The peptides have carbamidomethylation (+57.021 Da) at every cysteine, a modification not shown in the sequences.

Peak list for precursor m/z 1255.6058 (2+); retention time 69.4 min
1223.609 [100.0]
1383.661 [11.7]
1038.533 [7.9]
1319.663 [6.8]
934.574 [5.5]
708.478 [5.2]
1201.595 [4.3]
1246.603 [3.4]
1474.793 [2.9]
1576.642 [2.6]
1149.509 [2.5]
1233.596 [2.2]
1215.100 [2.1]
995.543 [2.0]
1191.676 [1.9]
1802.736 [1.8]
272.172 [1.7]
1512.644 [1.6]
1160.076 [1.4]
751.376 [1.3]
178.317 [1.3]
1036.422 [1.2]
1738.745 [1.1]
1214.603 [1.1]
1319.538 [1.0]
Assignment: TM(+15.99)ADRGECVPGEQEPEPILIPR, probable, 90%
Elemental formula: C105H172N30O37S2 | Error: +1.2 ppm | Matched intensity: 79% | Backbone bonds with an ion: 6 of 21 | Protein: Protein AMBP (AMBP, P02760) | Position in protein: 181-202 | Organism: Homo sapiens | Measured neutral mass: 2509.197 Da | Termini: one end was not made by the enzyme | Stretches of unproven order: T1-D4, R5-V9, P10-E12, Q13-E14, P15-E16, P17-I20, P21-R22
Peak assignments:
1223.609  p-CH4SO^2
1038.533  y18^2
934.574  y8
708.478  y6
1246.603  p-H2O^2
1474.793  y13
1576.642  b14
1191.676  y10
1802.736  b16
272.172  y2
1512.644  b14-CH4SO
1036.422  b9
1738.745  b16-CH4SO
1319.538  b12

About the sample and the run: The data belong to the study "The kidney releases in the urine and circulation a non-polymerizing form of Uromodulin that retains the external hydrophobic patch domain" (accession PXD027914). Organism of origin: Homo sapiens. Conditions of this sample: method: Orbitrap Fusion Lumos, chymotrypsin digest, EThcD. The protein sample was treated with chymotrypsin for digestion. Fragmentation: HCD.